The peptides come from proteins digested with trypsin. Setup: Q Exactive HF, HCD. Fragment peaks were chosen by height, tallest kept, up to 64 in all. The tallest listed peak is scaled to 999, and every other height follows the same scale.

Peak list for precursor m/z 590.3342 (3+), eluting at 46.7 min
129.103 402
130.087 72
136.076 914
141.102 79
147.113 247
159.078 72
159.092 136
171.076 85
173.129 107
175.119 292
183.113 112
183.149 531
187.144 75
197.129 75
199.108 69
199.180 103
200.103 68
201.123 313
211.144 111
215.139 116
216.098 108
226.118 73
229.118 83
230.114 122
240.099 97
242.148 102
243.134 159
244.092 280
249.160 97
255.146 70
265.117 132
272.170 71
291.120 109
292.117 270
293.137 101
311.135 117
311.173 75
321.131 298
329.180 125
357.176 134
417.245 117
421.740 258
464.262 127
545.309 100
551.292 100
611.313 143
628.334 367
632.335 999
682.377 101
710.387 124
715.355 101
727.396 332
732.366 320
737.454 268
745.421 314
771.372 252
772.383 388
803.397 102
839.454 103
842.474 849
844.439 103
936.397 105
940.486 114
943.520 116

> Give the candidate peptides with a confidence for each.
1. TGIDQLVVTPISQAQAK, 99%

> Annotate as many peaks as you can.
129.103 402 y1-H2O
130.087 72 y1-NH3
136.076 914 ?
141.102 79 ?
147.113 247 y1
159.078 72 b2
159.092 136 ?
171.076 85 ?
173.129 107 ?
175.119 292 ?
183.113 112 ?
183.149 531 ?
187.144 75 ?
197.129 75 ?
199.108 69 ?
199.180 103 ?
200.103 68 ?
201.123 313 y2-NH3
211.144 111 ?
215.139 116 ?
216.098 108 ?
226.118 73 ?
229.118 83 ?
230.114 122 ?
240.099 97 ?
242.148 102 ?
243.134 159 ?
244.092 280 ?
249.160 97 ?
255.146 70 ?
265.117 132 ?
272.170 71 ?
291.120 109 ?
292.117 270 ?
293.137 101 ?
311.135 117 ?
311.173 75 ?
321.131 298 ?
329.180 125 y3-NH3
357.176 134 int. IDQ
417.245 117 y4
421.740 258 y8^2
464.262 127 ?
545.309 100 y5
551.292 100 ?
611.313 143 b6-NH3
628.334 367 b6
632.335 999 y6
682.377 101 ?
710.387 124 ?
715.355 101 ?
727.396 332 b7
732.366 320 ?
737.454 268 ?
745.421 314 y7
771.372 252 ?
772.383 388 ?
803.397 102 ?
839.454 103 ?
842.474 849 y8
844.439 103 ?
936.397 105 ?
940.486 114 ?
943.520 116 y9

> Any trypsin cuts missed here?
No site was missed.

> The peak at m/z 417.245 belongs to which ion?
m/z 417.245 is assigned as y4, that is, the last 4 residues (AQAK), charge 1+.

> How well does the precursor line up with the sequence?
By calculation the m/z is 590.3316, which means an error of +4.4 ppm.